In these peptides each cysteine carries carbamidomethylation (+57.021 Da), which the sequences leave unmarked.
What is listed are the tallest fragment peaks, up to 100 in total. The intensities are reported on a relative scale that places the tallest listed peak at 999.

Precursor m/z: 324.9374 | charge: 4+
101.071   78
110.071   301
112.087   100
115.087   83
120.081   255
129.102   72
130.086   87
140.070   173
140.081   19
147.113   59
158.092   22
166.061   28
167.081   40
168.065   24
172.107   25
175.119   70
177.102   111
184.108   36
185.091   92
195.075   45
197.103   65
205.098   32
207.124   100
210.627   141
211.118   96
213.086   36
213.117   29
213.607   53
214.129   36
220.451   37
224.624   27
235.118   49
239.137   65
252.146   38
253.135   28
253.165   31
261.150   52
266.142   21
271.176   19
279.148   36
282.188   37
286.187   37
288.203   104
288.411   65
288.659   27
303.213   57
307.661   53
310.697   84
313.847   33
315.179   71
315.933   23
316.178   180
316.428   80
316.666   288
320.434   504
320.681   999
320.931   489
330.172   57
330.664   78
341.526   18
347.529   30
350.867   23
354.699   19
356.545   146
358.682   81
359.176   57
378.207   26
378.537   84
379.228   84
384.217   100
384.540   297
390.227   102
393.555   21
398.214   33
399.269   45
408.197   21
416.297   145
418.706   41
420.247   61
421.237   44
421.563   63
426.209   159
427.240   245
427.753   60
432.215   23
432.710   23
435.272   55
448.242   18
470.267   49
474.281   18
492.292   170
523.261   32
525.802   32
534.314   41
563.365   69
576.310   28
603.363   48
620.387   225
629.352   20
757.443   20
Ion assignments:
147.113  y1 +K
303.213  y2 +R
416.297  y3 +L
563.365  y4 +F
282.188  y4²⁺
620.387  y5 +G
310.697  y5²⁺
757.443  y6 +H
379.228  y6²⁺
427.753  y7²⁺ +P
534.314  y9²⁺ +GR
356.545  y9³⁺
390.227  y10³⁺ +T
129.102  y1-H2O
130.086  y1-NH3
286.187  y2-NH3
399.269  y3-NH3
603.363  y5-NH3
525.802  y9-NH3²⁺
213.086  b2-NH3
426.209  b4-NH3
213.117  b4-H2O²⁺
213.607  b4-NH3²⁺
523.261  b5-NH3
330.172  b6-H2O²⁺
330.664  b6-NH3²⁺
358.682  b7-H2O²⁺
359.176  b7-NH3²⁺
432.215  b8-H2O²⁺
432.710  b8-NH3²⁺
101.071  a1
320.434  parent-H2O⁴⁺
320.681  parent-NH3⁴⁺
177.102  int GF-CO
205.098  int GF
207.124  int PH-CO
214.129  int GR
235.118  int PH
315.179  int TGR
448.242  int GRPH
474.281  int GFLR
110.071  imm(H)
112.087  imm(R-NH3)
120.081  imm(F)
320.931  parent-NH3⁴⁺ isotope
Possible identities:
#1 QTGRPHGFLRK (prob. 99%)
PTMs: none
Molecular formula: C57H93N21O14
Theoretical neutral mass: 1295.7211 Da
Backbone bonds with an ion: 9 of 10
Observed mass: 1295.720 Da
Order not fixed by the main ion series: G3-R4

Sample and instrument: The sample: method: data-dependent acquisition. Proteins were proteolysed with trypsin. Spectra were acquired by HCD fragmentation.